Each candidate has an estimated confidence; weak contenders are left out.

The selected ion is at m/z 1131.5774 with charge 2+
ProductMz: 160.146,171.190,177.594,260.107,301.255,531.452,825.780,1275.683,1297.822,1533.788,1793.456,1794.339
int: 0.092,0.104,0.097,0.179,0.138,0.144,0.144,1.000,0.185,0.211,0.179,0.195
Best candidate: MQAQATVEGAPQLSMVGLFQR
Chance of being right: 0.60
What each peak is:
| m/z | ion |
|---|---|
| 1275.683 | y11 |
| 260.107 | b2 |

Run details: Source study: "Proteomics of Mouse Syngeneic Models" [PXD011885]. Taxonomy: Mus musculus. Sample conditions: strain: RENCA; tumor type: renal cancer; extract: membrane-enriched fraction. The sample was digested using trypsin. Spectra were acquired by HCD fragmentation; the instrument was Q Exactive.